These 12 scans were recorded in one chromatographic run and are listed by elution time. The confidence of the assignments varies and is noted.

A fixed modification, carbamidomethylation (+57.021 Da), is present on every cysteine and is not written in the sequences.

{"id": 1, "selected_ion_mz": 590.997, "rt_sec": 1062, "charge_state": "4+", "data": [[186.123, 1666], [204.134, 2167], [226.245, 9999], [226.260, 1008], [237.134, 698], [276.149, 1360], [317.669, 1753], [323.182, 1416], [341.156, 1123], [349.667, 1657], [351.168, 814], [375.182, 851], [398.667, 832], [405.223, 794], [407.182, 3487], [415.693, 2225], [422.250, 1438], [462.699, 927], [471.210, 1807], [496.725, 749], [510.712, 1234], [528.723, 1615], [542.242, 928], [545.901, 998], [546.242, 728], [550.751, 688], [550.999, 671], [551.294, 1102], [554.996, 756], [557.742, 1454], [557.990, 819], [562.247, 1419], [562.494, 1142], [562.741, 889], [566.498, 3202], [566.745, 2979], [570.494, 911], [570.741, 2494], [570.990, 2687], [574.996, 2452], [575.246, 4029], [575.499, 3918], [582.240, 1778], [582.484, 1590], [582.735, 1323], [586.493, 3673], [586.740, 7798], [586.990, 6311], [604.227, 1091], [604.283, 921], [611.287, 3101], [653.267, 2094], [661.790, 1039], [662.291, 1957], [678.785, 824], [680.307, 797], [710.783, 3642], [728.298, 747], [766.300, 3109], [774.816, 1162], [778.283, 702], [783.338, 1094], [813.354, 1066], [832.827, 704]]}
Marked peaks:
204.13,y2
351.17,y3
611.29,y5
778.28,y6
510.71,y9++
653.27,y12++
710.78,y13++
774.82,y14++
604.23,y16+++
186.12,b2
323.18,b3
422.25,b4
551.29,b5
276.15,b5++
349.67,b6++
813.35,b7
407.18,b7++
471.21,b8++
528.72,b9++
728.30,b14++
604.28,y12-H3PO4++
661.79,y13-H3PO4++
678.79,y13-CH4SO++
766.30,y14-NH3++
405.22,b4-NH3
341.16,b6-NH3++
398.67,b7-NH3++
462.70,b8-NH3++
783.34,b15-H2O++
566.50,precursor-H3PO4++++
575.00,precursor-CH4SO++++
586.49,precursor-H2O++++
586.74,precursor-NH3++++
237.13,int HV
566.75,precursor-H3PO4++++ 13C
575.25,precursor-CH4SO++++ 13C
575.50,precursor-CH4SO++++ 13C2
586.99,precursor-NH3++++ 13C
Leading candidate: KGHVEM(ox)DQDGNNGGKS(ph)PYM(ox)GK
Confidence in the match: confident
Molecular formula: C92H146N29O38PS2; Theoretical neutral mass: 2359.9563 Da; Share of listed intensity explained: 66%; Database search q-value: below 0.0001; Measured neutral mass: 2359.959 Da; Stretches of unproven order: K1-G2, G10-N12, P17-Y18, G20-K21

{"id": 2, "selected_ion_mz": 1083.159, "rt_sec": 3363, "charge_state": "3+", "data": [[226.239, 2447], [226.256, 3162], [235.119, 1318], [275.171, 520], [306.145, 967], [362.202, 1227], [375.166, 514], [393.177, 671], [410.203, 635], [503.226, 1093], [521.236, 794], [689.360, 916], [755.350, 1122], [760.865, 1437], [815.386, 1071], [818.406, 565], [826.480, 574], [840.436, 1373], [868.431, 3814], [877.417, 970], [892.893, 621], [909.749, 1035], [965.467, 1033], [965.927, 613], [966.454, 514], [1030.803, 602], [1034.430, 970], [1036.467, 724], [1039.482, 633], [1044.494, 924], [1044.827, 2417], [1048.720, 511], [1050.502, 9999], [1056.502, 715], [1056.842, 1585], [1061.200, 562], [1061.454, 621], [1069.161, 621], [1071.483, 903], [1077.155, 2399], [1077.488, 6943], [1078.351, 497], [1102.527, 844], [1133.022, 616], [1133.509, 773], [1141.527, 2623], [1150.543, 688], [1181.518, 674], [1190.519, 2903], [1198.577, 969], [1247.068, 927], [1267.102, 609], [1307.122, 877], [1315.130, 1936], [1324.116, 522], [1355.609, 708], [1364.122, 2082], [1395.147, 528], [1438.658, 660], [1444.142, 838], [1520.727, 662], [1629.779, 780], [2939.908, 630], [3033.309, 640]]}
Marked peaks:
275.17,y2
362.20,y3
689.36,y7
818.41,y8
1102.53,y10
1629.78,y15
815.39,y15++
1190.52,y21++
1247.07,y22++
1364.12,y24++
306.15,b3
393.18,b4
521.24,b5
755.35,b7
868.43,b8
965.93,b17++
1141.53,y21-H3PO4++
1181.52,y21-H2O++
1315.13,y24-H3PO4++
1355.61,y24-NH3++
375.17,b4-H2O
503.23,b5-H2O
1520.73,b14-H3PO4
760.87,b14-H3PO4++
892.89,b16-H2O++
840.44,a8
1050.50,precursor-H3PO4+++
1077.16,precursor-H2O+++
1077.49,precursor-NH3+++
235.12,int PH
Leading candidate: TGFSQPHLPNSERS(ph)PSQNTHFEANAASQK
Confidence in the match: probable
Molecular formula: C134H204N43O50P; Theoretical neutral mass: 3246.4480 Da; Share of listed intensity explained: 63%; Measured neutral mass: 3246.455 Da; Stretches of unproven order: T1-F3, P6-H7, P9-S14, P15-Q17, N18-T19, H20-F21, A23-A26, Q28-K29

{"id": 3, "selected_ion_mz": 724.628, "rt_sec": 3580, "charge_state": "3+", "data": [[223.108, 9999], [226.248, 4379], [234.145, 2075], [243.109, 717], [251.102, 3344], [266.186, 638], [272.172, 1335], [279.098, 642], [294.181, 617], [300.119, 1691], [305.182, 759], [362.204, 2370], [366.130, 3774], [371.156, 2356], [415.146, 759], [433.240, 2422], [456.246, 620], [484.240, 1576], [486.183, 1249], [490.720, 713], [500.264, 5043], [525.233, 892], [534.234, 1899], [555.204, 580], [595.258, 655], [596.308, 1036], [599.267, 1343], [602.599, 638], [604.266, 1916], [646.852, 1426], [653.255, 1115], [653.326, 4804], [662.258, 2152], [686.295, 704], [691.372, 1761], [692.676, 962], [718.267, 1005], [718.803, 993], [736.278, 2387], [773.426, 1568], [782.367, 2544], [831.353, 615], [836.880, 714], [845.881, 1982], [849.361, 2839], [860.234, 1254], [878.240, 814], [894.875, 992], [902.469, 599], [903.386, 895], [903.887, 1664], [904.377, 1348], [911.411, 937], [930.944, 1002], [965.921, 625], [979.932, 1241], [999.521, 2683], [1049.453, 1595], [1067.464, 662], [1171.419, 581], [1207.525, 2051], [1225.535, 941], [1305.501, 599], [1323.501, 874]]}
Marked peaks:
234.15,y2
305.18,y3
362.20,y4
433.24,y5
596.31,y6
653.33,y7
782.37,y8
911.41,y9
1323.50,y13
662.26,y13++
718.80,y14++
251.10,b2
366.13,b3
736.28,b7
849.36,b8
490.72,y10-H3PO4++
1067.46,y11-H3PO4
534.23,y11-H3PO4++
1225.54,y13-H3PO4
1305.50,y13-H2O
653.26,y13-H2O++
894.88,y18-H2O++
718.27,b7-H2O
831.35,b8-H2O
223.11,a2
279.10,int YD
300.12,int DPS
371.16,int PSDA
415.15,int DPSD
484.24,int PSDAI
Leading candidate: SYDPSDAIGTSS(ph)EEGYAGASK
Confidence in the match: probable
Also possible: SYDPSDAIGTS(ph)SEEGYAGASK (unlikely)
The site of the modification is ambiguous.
Molecular formula: C87H131N22O41P; Theoretical neutral mass: 2170.8580 Da; Share of listed intensity explained: 56%; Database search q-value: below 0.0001; Measured neutral mass: 2170.862 Da; Stretches of unproven order: S1-Y2, P4-A7, G9-S12, S20-K21

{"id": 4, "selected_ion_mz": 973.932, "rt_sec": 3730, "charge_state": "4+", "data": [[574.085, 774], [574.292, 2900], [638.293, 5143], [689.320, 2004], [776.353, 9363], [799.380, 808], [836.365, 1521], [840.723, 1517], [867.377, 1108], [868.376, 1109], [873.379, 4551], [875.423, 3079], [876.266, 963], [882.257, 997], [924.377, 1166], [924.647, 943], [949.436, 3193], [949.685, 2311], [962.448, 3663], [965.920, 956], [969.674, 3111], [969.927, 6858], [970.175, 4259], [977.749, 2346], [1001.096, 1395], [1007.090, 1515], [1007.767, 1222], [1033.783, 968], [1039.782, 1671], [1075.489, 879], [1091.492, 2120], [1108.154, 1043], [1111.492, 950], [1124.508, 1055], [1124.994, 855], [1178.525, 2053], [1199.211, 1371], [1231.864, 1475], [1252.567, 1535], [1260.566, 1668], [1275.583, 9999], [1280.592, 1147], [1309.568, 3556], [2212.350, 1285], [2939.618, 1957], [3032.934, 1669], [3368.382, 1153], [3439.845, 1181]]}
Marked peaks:
574.29,y5
689.32,y6
776.35,y7
875.42,y8
962.45,y9
1091.49,y10
1178.53,y11
1275.58,y12
638.29,y12++
1033.78,y27+++
1280.59,b11
1309.57,b22++
873.38,b22+++
977.75,b25+++
1039.78,b27+++
1075.49,b19-H3PO4++
1260.57,b22-H3PO4++
949.44,precursor-H3PO4++++
969.67,precursor-NH3++++
949.69,precursor-H3PO4++++ 13C
969.93,precursor-NH3++++ 13C
970.18,precursor-NH3++++ 13C2
Leading candidate: SIANS(ph)LKLDEEDEDDDKHLNQQPSESVSDSQSPR
Confidence in the match: possible
Also possible: S(ph)IANSLKLDEEDEDDDKHLNQQPSESVSDSQSPR (unlikely)
The site of the modification is ambiguous.
Measured neutral mass: 3891.699 Da

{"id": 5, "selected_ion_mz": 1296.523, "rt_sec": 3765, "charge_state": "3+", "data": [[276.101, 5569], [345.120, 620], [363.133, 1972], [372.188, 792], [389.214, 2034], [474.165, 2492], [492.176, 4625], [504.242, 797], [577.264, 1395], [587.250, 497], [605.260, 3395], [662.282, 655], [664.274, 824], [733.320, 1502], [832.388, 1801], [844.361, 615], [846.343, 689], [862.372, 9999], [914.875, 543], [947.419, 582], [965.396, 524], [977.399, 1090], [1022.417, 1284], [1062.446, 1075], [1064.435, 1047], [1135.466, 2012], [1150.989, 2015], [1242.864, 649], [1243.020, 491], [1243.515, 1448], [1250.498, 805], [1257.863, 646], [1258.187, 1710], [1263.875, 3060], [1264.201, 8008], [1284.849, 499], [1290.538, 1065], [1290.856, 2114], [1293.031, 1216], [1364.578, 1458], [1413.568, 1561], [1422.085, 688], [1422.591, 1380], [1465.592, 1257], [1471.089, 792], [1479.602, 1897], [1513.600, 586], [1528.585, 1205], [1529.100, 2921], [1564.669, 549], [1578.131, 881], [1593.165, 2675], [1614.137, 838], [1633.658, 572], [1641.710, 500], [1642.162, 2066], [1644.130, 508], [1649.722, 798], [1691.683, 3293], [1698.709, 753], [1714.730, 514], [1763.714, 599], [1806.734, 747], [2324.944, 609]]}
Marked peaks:
389.21,y4
504.24,y5
664.27,y6
862.37,y8
977.40,y9
1064.44,y10
1135.47,y11
1250.50,y12
1465.59,y14
1691.68,y16
846.34,y16++
914.88,y17++
965.40,y18++
1022.42,y19++
1150.99,y22++
1413.57,y27++
1471.09,y28++
1528.59,y29++
1578.13,y30++
1642.16,y32++
1698.71,y33++
1806.73,y35++
276.10,b2
363.13,b3
492.18,b4
605.26,b5
662.28,b6
733.32,b7
832.39,b8
947.42,b9
1062.45,b10
1513.60,b29++
372.19,y4-NH3
844.36,y8-H2O
1243.02,y24-H3PO4++
1364.58,y27-H3PO4++
1422.09,y28-H3PO4++
1479.60,y29-H3PO4++
1564.67,y31-H3PO4++
1593.17,y32-H3PO4++
1649.72,y33-H3PO4++
345.12,b3-H2O
474.17,b4-H2O
587.25,b5-H2O
1633.66,b17-H3PO4
577.26,a5
1263.88,precursor-H3PO4+++
1290.86,precursor-NH3+++
1264.20,precursor-H3PO4+++ 13C
1422.59,y28-H3PO4++ 13C
1529.10,y29++ 13C
Leading candidate: M(ox)QSEIGAVDDGSVS(ph)DGSINTHPESQDASDPTCDQGGK
Confidence in the match: probable
Also possible: M(ox)QSEIGAVDDGS(ph)VSDGSINTHPESQDASDPTCDQGGK (unlikely)
The site of the modification is ambiguous.
Molecular formula: C149H236N45O71PS2; Theoretical neutral mass: 3886.5419 Da; Share of listed intensity explained: 89%; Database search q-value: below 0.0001; Measured neutral mass: 3886.547 Da; Stretches of unproven order: M1-Q2, G11-D15, G16-I18, P22-E23, S24-Q25, P30-T31, Q34-K37

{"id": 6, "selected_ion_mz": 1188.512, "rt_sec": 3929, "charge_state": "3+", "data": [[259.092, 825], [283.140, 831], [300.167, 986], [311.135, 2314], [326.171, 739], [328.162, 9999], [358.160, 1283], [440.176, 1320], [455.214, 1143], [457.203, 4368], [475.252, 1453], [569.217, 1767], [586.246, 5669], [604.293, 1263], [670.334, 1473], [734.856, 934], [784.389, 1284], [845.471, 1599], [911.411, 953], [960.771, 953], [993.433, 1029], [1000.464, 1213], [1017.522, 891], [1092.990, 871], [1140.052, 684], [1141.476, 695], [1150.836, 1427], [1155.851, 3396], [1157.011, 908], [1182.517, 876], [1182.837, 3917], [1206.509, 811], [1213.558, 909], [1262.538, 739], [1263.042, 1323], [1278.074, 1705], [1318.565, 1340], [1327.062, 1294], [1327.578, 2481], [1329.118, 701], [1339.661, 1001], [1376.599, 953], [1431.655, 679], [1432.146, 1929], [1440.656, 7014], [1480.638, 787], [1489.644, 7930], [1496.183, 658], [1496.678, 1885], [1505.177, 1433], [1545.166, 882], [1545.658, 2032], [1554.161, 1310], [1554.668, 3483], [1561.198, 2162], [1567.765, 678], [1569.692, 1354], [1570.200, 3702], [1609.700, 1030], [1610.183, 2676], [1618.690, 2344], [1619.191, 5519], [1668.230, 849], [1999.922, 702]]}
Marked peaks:
475.25,y4
604.29,y5
845.47,y7
1017.52,y9
1339.66,y12
670.33,y12++
734.86,y13++
1567.77,y14
784.39,y14++
1999.92,y18
1000.46,y18++
1141.48,y20++
1262.54,y22++
1327.06,y23++
1376.60,y24++
1489.64,y26++
1554.16,y27++
1618.69,y28++
1668.23,y29++
328.16,b3
457.20,b4
586.25,b5
911.41,b8
1157.01,y21-H3PO4++
1213.56,y22-H3PO4++
1278.07,y23-H3PO4++
1440.66,y26-H3PO4++
1505.18,y27-H3PO4++
1545.66,y27-NH3++
1569.69,y28-H3PO4++
1610.18,y28-NH3++
311.14,b3-NH3
440.18,b4-NH3
569.22,b5-NH3
300.17,a3
1155.85,precursor-H3PO4+++
1182.52,precursor-H2O+++
1182.84,precursor-NH3+++
259.09,int EE
326.17,int PEV
358.16,int VEE
455.21,int VEEP
1263.04,y22++ 13C
1554.67,y27++ 13C
1570.20,y28-H3PO4++ 13C
1619.19,y28++ 13C
Leading candidate: NNVEEPEVEIES(ph)DSETDVEGHQGDKIEAQEK
Confidence in the match: probable
Molecular formula: C142H224N39O66P; Theoretical neutral mass: 3562.5108 Da; Share of listed intensity explained: 83%; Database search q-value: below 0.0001; Measured neutral mass: 3562.514 Da; Stretches of unproven order: P6-E7, I10-E11, S12-D13, S14-D17, G20-Q22, G23-D24, K25-I26, A28-K31

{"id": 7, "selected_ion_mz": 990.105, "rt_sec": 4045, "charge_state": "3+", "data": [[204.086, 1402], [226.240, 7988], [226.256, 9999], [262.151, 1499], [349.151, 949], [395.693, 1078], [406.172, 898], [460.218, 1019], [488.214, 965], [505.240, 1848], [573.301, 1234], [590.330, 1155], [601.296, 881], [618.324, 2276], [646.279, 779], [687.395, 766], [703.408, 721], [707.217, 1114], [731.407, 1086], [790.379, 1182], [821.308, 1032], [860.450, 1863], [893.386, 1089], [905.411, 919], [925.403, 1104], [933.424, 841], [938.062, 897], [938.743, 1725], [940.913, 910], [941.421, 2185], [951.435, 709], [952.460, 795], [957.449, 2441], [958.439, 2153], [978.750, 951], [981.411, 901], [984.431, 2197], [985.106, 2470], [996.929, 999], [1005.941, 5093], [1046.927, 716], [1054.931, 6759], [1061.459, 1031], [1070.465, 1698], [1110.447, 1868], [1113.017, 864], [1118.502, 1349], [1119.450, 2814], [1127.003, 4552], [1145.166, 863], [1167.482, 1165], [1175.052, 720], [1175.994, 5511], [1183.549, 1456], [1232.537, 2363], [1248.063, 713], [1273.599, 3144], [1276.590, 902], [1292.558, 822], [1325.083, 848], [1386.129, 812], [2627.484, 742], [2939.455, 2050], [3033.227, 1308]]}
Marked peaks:
262.15,y2
790.38,y6
395.69,y6++
905.41,y7
821.31,y13++
1054.93,y17++
1119.45,y18++
1175.99,y19++
1232.54,y20++
1325.08,y22++
505.24,b5
618.32,b6
731.41,b7
860.45,b8
646.28,y11-H3PO4++
1005.94,y17-H3PO4++
1070.47,y18-H3PO4++
1110.45,y18-H2O++
1127.00,y19-H3PO4++
1167.48,y19-NH3++
1183.55,y20-H3PO4++
1386.13,y24-H3PO4++
488.21,b5-NH3
601.30,b6-NH3
590.33,a6
957.45,precursor-H3PO4+++
984.43,precursor-NH3+++
349.15,int YGQ
406.17,int GYGQ
Leading candidate: VGYGQILEPEQIHDES(ph)STDNERESR
Confidence in the match: possible
Also possible: VGYGQILEPEQIHDESS(ph)TDNERESR (unlikely); VGYGQILEPEQIHDESST(ph)DNERESR (unlikely)
The site of the modification is ambiguous.
Measured neutral mass: 2967.293 Da

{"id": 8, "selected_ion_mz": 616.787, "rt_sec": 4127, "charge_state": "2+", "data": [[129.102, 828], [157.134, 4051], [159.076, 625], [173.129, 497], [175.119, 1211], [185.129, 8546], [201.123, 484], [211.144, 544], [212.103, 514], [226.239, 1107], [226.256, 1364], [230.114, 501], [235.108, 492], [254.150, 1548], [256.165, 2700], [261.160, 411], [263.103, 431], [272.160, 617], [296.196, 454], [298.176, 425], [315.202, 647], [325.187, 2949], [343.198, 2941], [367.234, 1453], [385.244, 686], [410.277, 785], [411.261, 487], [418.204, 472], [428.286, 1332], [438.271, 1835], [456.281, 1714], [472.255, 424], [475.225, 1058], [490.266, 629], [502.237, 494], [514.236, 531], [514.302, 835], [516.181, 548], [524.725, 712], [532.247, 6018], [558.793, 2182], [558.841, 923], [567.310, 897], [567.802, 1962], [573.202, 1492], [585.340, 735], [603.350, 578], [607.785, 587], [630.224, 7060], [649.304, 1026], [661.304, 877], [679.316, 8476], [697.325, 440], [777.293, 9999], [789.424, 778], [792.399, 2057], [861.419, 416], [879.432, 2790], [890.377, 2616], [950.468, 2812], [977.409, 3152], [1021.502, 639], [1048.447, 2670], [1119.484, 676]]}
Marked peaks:
175.12,y1
516.18,y4
573.20,y5
630.22,y6
777.29,y7
890.38,y8
977.41,y9
1048.45,y10
524.73,y10++
1119.48,y11
185.13,b2
256.17,b3
343.20,b4
456.28,b5
603.35,b6
418.20,y4-H3PO4
475.23,y5-H3PO4
532.25,y6-H3PO4
679.32,y7-H3PO4
792.40,y8-H3PO4
879.43,y9-H3PO4
950.47,y10-H3PO4
1021.50,y11-H3PO4
325.19,b4-H2O
438.27,b5-H2O
585.34,b6-H2O
157.13,a2
315.20,a4
428.29,a5
567.80,precursor-H3PO4++
607.79,precursor-H2O++
159.08,int AS
173.13,int SL-CO
201.12,int SL
212.10,int AAS-H2O
230.11,int AAS
254.15,int ASL-H2O
261.16,int LF
272.16,int ASL
Leading candidate: LAASLFGGSSS(ph)R
Confidence in the match: possible
Also possible: LAASLFGGSS(ph)SR (unlikely); LAASLFGGS(ph)SSR (unlikely)
The site of the modification is ambiguous.
Measured neutral mass: 1231.559 Da

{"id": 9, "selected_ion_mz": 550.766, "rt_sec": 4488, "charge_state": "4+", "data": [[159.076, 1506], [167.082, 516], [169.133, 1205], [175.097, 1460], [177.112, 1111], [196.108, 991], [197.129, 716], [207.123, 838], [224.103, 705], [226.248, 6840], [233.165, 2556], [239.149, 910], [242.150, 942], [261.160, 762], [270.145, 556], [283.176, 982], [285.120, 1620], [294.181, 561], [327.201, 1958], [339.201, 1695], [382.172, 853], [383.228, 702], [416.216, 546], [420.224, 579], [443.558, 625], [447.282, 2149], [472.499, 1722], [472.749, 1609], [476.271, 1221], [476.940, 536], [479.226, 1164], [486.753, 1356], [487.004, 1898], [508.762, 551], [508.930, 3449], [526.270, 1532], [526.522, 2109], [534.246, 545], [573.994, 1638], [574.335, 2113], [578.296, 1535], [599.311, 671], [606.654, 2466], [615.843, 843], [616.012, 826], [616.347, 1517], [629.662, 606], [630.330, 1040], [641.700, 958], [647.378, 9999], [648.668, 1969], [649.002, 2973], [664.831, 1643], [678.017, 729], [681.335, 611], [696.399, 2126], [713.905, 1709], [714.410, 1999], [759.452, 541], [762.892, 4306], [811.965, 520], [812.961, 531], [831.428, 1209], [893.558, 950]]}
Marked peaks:
893.56,y8
447.28,y8++
599.31,y10++
664.83,y11++
443.56,y11+++
762.89,y13++
508.93,y13+++
606.65,y16+++
681.34,y18+++
159.08,b2
615.84,y11-H3PO4++
713.91,y13-H3PO4++
811.97,y15-H3PO4++
285.12,b4-H3PO4
382.17,b5-H3PO4
479.23,b6-H3PO4
578.30,b7-H3PO4
526.27,precursor-H3PO4++++
294.18,int PPV
526.52,precursor-H3PO4++++ 13C
714.41,y13-H3PO4++ 13C
Leading candidate: ASGS(ph)PPVPVMHS(ph)PPRPVTVK
Confidence in the match: probable
Molecular formula: C91H152N26O31P2S; Theoretical neutral mass: 2199.0313 Da; Share of listed intensity explained: 34%; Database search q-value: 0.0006; Measured neutral mass: 2199.035 Da; Stretches of unproven order: A1-S2, G3-S4, P5-V7, P8-V9, H11-S12, P13-K20

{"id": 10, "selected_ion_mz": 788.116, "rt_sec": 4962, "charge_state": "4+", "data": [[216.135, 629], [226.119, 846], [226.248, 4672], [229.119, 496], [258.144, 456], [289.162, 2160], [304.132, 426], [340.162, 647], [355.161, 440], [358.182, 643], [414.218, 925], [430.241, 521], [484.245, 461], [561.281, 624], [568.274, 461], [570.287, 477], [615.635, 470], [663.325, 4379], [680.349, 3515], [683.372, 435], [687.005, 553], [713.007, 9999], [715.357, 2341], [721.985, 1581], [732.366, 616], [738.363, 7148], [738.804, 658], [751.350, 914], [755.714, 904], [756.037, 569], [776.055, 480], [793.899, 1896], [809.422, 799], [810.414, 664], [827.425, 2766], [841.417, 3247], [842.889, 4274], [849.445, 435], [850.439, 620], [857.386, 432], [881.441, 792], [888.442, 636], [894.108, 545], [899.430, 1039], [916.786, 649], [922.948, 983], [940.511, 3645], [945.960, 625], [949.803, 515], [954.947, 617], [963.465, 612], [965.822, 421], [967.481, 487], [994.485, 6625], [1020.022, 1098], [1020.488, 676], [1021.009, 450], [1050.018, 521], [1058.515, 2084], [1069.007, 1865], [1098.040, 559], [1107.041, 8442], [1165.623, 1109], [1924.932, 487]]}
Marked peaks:
430.24,y4
561.28,y5
715.36,y7
358.18,y7++
841.42,y18++
922.95,y19++
615.64,y19+++
1021.01,y21++
1098.04,y23++
732.37,y23+++
304.13,b3
809.42,y18-CH4SO++
857.39,b10-H3PO4
Leading candidate: GM(ox)VSSGGPVS(ph)PGPVYPGGRPGAGGLM(ox)PGMPGTR
Confidence in the match: possible
Also possible: GM(ox)VS(ph)SGGPVSPGPVYPGGRPGAGGLM(ox)PGMPGTR (unlikely); GM(ox)VSS(ph)GGPVSPGPVYPGGRPGAGGLM(ox)PGMPGTR (unlikely)
The site of the modification is ambiguous.
Measured neutral mass: 3148.435 Da
Apparently also in the isolation window: SGISKPEQIPGAPESYFHDRPIITQNNR [z=4] - b3 258.14, y2 289.16, b8 827.43, b9 940.51, b12 1165.62

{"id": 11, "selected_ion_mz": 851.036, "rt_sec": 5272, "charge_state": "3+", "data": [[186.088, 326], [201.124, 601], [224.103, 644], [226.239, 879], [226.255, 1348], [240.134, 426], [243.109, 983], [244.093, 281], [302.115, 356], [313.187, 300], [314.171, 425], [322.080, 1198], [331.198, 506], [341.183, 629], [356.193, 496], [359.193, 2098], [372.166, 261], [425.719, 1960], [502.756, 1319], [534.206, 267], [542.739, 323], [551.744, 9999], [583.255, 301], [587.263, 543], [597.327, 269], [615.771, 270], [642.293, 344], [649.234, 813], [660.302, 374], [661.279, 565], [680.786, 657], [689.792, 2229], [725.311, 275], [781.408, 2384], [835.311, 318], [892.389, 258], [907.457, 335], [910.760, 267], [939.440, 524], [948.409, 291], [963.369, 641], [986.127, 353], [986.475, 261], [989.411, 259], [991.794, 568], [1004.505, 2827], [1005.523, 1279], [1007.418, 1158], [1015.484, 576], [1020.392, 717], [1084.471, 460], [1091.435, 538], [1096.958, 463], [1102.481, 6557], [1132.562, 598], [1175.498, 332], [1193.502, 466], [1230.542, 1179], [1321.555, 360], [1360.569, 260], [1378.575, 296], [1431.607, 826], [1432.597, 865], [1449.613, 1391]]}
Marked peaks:
597.33,y5
781.41,y7
948.41,y8
1102.48,y10
551.74,y10++
587.26,y11++
1230.54,y12
615.77,y12++
1096.96,y20++
201.12,b2
359.19,b4
660.30,b7
892.39,b9
1007.42,b10
1193.50,b11
1321.56,b12
1378.58,b13
1449.61,b14
425.72,y8-H3PO4++
907.46,y9-H3PO4
1004.51,y10-H3PO4
1084.47,y10-H2O
502.76,y10-H3PO4++
542.74,y10-H2O++
1132.56,y12-H3PO4
240.13,b3-H2O
341.18,b4-H2O
642.29,b7-H2O
989.41,b10-H2O
1360.57,b13-H2O
1431.61,b14-H2O
1432.60,b14-NH3
331.20,a4
186.09,int QG
302.12,int DW
322.08,int PGS(ph)
372.17,int WQG
534.21,int TMDW
649.23,int PGM(ox)TMD
Leading candidate: LSGTPGM(ox)TMDWQGAPGS(ph)PSSYTVK
Confidence in the match: confident
Molecular formula: C106H164N27O40PS2; Theoretical neutral mass: 2550.0808 Da; Share of listed intensity explained: 74%; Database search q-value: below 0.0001; Measured neutral mass: 2550.086 Da; Stretches of unproven order: L1-S2, G3-T4, P5-M7, T8-M9, P15-G16, P18-S19, S20-K24

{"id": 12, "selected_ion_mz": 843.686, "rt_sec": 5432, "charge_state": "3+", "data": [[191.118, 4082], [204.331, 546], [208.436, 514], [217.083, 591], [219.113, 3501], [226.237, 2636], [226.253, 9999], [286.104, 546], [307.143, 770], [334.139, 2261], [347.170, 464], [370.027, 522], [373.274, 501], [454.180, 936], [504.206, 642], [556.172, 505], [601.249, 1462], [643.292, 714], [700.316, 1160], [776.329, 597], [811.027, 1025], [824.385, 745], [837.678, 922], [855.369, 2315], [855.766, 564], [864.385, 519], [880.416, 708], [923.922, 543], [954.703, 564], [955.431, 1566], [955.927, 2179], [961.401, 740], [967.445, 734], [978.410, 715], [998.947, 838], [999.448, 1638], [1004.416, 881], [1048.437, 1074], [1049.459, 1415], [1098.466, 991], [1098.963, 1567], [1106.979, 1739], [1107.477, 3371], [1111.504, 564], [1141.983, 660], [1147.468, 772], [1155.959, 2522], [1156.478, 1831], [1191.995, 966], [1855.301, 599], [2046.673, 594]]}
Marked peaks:
307.14,y2
454.18,y3
601.25,y4
700.32,y5
978.41,y7
1004.42,y16++
1098.47,y18++
1155.96,y19++
219.11,b2
334.14,b3
776.33,b14++
855.37,y14-H3PO4++
955.43,y16-H3PO4++
998.95,y17-H3PO4++
1049.46,y18-H3PO4++
1106.98,y19-H3PO4++
1147.47,y19-NH3++
504.21,b5-H2O
191.12,a2
811.03,precursor-H3PO4+++
837.68,precursor-H2O+++
217.08,int DT
955.93,y16-H3PO4++ 13C
999.45,y17-H3PO4++ 13C
1098.96,y18++ 13C
1107.48,y19-H3PO4++ 13C
Leading candidate: FADTSSLGS(ph)YANKEDYVFM(ox)CK
Confidence in the match: probable
Also possible: FADTSS(ph)LGSYANKEDYVFM(ox)CK (unlikely)
The site of the modification is ambiguous.
Molecular formula: C107H158N25O40PS2; Theoretical neutral mass: 2528.0277 Da; Share of listed intensity explained: 59%; Measured neutral mass: 2528.036 Da; Stretches of unproven order: F1-A2, T4-S5, S6-E14, D15-Y16, C20-K21

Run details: This one is from Arabidopsis thaliana. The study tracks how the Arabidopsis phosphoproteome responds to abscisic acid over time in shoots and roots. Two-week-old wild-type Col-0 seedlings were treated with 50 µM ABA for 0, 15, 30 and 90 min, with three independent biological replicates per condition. Recorded for this sample: strain: Col-0; genotype: wild type; material: root; treatment: abscisic acid (ABA); dose: 50 µM; time: 0 min; extract: phosphopeptide enrichment (HAMMOC). Proteolysis was carried out with trypsin. The spectra come from Q Exactive, and fragmentation was by HCD.